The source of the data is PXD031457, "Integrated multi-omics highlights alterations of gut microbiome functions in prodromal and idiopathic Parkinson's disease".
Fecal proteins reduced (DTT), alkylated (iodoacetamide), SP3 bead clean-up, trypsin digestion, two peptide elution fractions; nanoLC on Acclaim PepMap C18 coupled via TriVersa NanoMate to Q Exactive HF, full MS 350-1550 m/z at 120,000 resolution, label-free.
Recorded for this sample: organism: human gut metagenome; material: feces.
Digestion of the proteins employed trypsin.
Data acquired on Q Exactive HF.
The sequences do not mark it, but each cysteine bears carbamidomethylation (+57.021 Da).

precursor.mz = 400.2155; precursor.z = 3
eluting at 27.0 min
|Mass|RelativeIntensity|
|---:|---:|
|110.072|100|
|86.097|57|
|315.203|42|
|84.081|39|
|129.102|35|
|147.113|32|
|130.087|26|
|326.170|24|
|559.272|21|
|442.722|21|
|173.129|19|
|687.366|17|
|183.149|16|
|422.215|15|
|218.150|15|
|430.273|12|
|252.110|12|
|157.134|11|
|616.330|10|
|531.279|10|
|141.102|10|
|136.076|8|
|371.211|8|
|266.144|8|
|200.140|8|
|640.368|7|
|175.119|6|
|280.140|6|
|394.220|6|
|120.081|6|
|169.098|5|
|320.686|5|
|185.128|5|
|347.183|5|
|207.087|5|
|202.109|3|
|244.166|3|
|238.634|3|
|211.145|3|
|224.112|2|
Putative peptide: HNLGHPIDPAK, 99%
Modified residues: none
Chemical formula: C53H83N17O15
Error: -0.7 ppm
Measured neutral mass: 1197.625 Da
Stretches of unproven order: H1-N2, L3-G4, P6-D8
Peak labels: 84.081 is immonium K-NH3, 86.097 is immonium L/I, 110.072 is immonium H, 129.102 is y1-H2O, 130.087 is y1-NH3, 141.102 is internal PA-CO, 147.113 is y1, 169.098 is internal PA, 183.149 is internal PI-CO, 200.140 is y2-H2O, 211.145 is internal PI, 218.150 is y2, 224.112 is a2, 252.110 is b2, 280.140 is b5²⁺, 315.203 is y3, 320.686 is y6²⁺, 326.170 is internal PID, 347.183 is b3-H2O, 394.220 is a4, 422.215 is b4, 442.722 is b8²⁺, 531.279 is a5, 559.272 is b5, 640.368 is y6